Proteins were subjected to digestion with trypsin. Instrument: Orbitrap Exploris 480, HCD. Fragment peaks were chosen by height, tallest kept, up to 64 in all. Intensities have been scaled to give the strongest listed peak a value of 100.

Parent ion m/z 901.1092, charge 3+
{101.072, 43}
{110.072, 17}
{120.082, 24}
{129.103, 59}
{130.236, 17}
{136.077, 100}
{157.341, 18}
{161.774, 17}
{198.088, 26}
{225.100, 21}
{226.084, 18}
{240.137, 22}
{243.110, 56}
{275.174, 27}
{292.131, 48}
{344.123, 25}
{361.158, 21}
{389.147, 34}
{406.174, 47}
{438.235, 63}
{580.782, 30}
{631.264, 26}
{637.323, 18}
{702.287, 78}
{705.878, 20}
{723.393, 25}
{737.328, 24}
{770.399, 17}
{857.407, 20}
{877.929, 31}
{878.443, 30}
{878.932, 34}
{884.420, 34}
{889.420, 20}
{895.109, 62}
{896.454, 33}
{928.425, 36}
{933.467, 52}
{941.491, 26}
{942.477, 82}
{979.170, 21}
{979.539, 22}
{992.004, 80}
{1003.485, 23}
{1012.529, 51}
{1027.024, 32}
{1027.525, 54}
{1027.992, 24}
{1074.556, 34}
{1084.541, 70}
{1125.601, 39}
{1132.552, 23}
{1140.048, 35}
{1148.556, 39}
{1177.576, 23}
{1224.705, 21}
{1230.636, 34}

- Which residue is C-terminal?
  It is lysine (K).

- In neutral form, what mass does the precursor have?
  That works out to 2700.306 Da: (m/z − 1.00728) × 3.

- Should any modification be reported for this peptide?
  Yes, the following: deamidation on N12.

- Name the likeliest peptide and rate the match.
  QNYQNAVQSEEN[Deamidated]AVIKDMSIYQK (85%); alternatively anything else (15%)

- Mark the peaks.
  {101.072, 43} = a1+
{110.072, 17} = n/a
{120.082, 24} = n/a
{129.103, 59} = y1-H2O+
{130.236, 17} = n/a
{136.077, 100} = immonium Y
{157.341, 18} = n/a
{161.774, 17} = n/a
{198.088, 26} = n/a
{225.100, 21} = b2-H2O+
{226.084, 18} = b2-NH3+
{240.137, 22} = n/a
{243.110, 56} = b2+
{275.174, 27} = y2+
{292.131, 48} = int(YQ)
{344.123, 25} = n/a
{361.158, 21} = n/a
{389.147, 34} = b3-NH3+
{406.174, 47} = b3+
{438.235, 63} = y3+
{580.782, 30} = n/a
{631.264, 26} = b5-NH3+
{637.323, 18} = n/a
{702.287, 78} = b6-NH3+
{705.878, 20} = y12++
{723.393, 25} = n/a
{737.328, 24} = n/a
{770.399, 17} = y13++
{857.407, 20} = n/a
{877.929, 31} = n/a
{878.443, 30} = y15++
{878.932, 34} = n/a
{884.420, 34} = y7+
{889.420, 20} = n/a
{895.109, 62} = precursor-H2O+++
{896.454, 33} = n/a
{928.425, 36} = b8-H2O+
{933.467, 52} = y16-H2O++
{941.491, 26} = n/a
{942.477, 82} = y16++
{979.170, 21} = n/a
{979.539, 22} = n/a
{992.004, 80} = y17++
{1003.485, 23} = n/a
{1012.529, 51} = y8+
{1027.024, 32} = n/a
{1027.525, 54} = y18++
{1027.992, 24} = n/a
{1074.556, 34} = n/a
{1084.541, 70} = y19++
{1125.601, 39} = y9+
{1132.552, 23} = b20++
{1140.048, 35} = y20-NH3++
{1148.556, 39} = y20++
{1177.576, 23} = n/a
{1224.705, 21} = n/a
{1230.636, 34} = n/a

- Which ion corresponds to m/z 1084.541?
  The peak at m/z 1084.541 is y19++: the last 19 residues (NAVQSEENAVIKDMSIYQK), charge 2+.

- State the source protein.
  Methyl-accepting chemotaxis (MCP) signaling domain protein (DEACI_0269, A0A8S0VVJ5), residues 85 to 107.